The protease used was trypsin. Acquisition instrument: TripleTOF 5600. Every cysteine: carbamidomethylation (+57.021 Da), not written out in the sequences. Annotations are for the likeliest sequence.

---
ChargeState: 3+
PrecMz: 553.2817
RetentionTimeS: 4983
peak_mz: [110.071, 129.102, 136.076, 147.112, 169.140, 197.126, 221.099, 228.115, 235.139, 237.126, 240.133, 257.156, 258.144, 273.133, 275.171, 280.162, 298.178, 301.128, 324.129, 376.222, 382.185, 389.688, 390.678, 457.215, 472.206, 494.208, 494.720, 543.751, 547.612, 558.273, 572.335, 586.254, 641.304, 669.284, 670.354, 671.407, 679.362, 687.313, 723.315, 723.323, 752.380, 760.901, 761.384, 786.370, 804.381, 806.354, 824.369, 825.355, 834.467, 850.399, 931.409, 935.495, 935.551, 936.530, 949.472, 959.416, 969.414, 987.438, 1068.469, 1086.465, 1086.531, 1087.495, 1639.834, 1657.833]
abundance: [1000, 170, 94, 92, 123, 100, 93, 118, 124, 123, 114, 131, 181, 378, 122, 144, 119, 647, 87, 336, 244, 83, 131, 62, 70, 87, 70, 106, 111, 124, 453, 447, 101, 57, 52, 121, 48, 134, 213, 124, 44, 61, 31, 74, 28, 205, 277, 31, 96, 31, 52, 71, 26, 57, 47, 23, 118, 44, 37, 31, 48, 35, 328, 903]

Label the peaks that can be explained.
ion	m/z
H immonium	110.071
y1-H2O	129.102
Y immonium	136.076
y1	147.112
internal VP	197.126
y2-NH3	258.144
a2	273.133
y2	275.171
internal PVT	298.178
b2	301.128
internal GEH	324.129
y3	376.222
b3-H2O	382.185
b4	457.215
b9(2+)	543.751
precursor-NH3(3+)	547.612
y5	572.335
b5	586.254
y12-H2O(2+)	670.354
y6	671.407
y12(2+)	679.362
b6	723.323
y13-NH3(2+)	752.380
y13(2+)	760.901
b7-H2O	806.354
b7	824.369
y7	834.467
b8-H2O	969.414
b8	987.438
b9-H2O	1068.469
precursor	1657.833

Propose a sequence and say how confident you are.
{"HYVGEHTYVPVTQK": "99%"}

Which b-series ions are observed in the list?
b2, b4, b5, b6, b7, b8 and b9.

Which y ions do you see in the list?
y1, y2, y3, y5, y6, y7, y12 and y13.